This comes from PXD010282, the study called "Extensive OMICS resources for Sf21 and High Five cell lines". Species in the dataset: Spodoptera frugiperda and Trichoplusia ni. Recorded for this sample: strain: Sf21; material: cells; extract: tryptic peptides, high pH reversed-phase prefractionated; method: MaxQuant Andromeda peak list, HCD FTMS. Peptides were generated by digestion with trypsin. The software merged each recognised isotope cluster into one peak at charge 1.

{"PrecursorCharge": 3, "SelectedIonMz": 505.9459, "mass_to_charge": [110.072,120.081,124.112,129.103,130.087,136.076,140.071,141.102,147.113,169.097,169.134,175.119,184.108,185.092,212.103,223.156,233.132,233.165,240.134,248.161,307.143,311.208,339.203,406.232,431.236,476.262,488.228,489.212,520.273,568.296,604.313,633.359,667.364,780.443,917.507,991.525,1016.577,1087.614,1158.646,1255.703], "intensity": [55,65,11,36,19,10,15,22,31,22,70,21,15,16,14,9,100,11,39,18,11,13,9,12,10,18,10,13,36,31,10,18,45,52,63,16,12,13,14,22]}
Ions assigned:
* 175.12 = y1 +R
* 431.24 = y3 +QQ
* 568.30 = y4 +H
* 667.36 = y5 +V
* 780.44 = y6 +I
* 917.51 = y7 +H
* 1016.58 = y8 +V
* 1087.61 = y9 +A
* 1158.65 = y10 +A
* 1255.70 = y11 +P
* 233.13 = a2
* 141.10 = internal PA-28
* 169.10 = internal PA
* 240.13 = internal PAA
* 339.20 = internal PAAV
* 476.26 = internal PAAVH
* 110.07 = immonium H
Shortlist:
  M[Oxidation]LPAAVHIVHQQR | fairly confident
Modified residues: oxidation on M1
Error: +1.2 ppm
Share of listed intensity explained: 53%
Bonds covered: 10 of 12
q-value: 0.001
Precursor neutral mass: 1514.816 Da
Cleavage: one end was not made by the enzyme
Order not shown by the fragments: M1-L2